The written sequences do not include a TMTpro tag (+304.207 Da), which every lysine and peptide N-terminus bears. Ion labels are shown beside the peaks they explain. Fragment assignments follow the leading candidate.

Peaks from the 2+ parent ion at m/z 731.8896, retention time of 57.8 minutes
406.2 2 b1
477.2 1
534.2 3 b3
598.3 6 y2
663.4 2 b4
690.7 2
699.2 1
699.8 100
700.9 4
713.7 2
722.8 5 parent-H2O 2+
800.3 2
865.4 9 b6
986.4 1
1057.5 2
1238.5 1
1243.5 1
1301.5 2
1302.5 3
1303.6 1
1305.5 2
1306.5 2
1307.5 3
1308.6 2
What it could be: {"TAGESDM(+15.99)K": "secure"}
Precursor error: +1.1 ppm
Explained intensity: 17%
Bonds covered: 4 of 7
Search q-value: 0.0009
From protein: Very long chain fatty acid elongase 5 (ELOVL5, Q9NYP7)
Position in protein: 101-108
Neutral mass: 1461.765 Da

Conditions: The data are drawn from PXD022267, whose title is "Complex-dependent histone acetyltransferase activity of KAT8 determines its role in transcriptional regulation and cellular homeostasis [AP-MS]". Organism of origin: Homo sapiens. The sample: strain: THP-1; material: cells, anti-FLAG immunoprecipitate; treatment: anti-FLAG pull-down; mixed bait: parental, FLAG-KANSL2, FLAG-KANSL3, FLAG-KAT8. The sample was digested using trypsin. The mass spectrometer used was Orbitrap Fusion Lumos, with CID as the fragmentation method. Fragments were measured at unit resolution, so match them within 0.5 m/z.